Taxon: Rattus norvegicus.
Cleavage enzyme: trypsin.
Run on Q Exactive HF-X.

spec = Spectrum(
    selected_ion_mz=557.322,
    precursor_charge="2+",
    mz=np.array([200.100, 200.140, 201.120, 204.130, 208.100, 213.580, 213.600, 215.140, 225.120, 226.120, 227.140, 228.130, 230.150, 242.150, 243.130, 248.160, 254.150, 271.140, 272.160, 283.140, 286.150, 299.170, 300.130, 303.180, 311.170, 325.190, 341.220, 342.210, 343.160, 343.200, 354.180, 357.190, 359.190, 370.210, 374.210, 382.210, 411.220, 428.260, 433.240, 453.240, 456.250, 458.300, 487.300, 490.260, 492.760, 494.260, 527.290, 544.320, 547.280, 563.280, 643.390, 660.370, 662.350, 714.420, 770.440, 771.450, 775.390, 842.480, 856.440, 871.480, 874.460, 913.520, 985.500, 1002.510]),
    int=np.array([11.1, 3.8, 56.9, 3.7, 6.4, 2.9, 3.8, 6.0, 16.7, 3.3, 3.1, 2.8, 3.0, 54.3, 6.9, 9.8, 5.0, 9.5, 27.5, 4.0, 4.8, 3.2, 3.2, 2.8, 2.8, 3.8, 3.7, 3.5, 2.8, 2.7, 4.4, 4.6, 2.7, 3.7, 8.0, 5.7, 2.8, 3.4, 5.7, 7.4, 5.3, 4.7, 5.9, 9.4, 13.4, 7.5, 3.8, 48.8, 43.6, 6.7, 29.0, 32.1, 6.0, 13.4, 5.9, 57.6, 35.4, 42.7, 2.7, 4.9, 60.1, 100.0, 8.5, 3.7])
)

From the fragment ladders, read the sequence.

For the precursor at m/z 557.322 in charge state 2+, the neutral mass is 1112.629 Da.

y-ion ladder, read starting at the C-terminus, from H2O plus a proton (19.018):
y2 303.180: +284.162 = a gap (could be Q + R, in either order)
y3 374.210: +71.030 = A
y4 487.300: +113.090 = L/I
y5 544.320: +57.020 = G
y6 643.390: +99.070 = V
y7 714.420: +71.030 = A
y8 771.450: +57.030 = G
y9 842.480: +71.030 = A
y10 913.520: +71.040 = A
MH+ minus the last y ion: 200.12 = a gap (could be L/I + S, or T + V, in either order)

From a start of one proton (1.007), the b ions read from the N-terminal end:
b2 201.120: +200.113 = a gap (could be L/I + S, or T + V, in either order)
b3 272.160: +71.040 = A
b4 343.200: +71.040 = A

Putting the steps together: {200.113}AAGAVGLA{284.162}. This is not a full sequence. L is written for L/I.

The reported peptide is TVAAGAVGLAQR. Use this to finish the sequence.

200.113 = TV (calculated 200.116)
284.162 = QR (calculated 284.160)
Calculated mass 1112.630 Da; observed 1112.629 Da.

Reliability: high
Fragment annotation: 303.180 y2 +QR, 374.210 y3 +A, 487.300 y4 +L, 544.320 y5 +G, 643.390 y6 +V, 714.420 y7 +A, 771.450 y8 +G, 842.480 y9 +A, 913.520 y10 +A, 201.120 b2 +TV, 272.160 b3 +A, 343.200 b4 +A, 286.150 y2-NH3, 357.190 y3-NH3, 527.290 y5-NH3, 254.150 b3-H2O, 325.190 b4-H2O, 382.210 b5-H2O, 453.240 b6-H2O, 242.150 internal-VAA, 271.140 internal-AAGA, 299.170 internal-VAAG, 341.220 internal-AVGL, 370.210 internal-GLAQ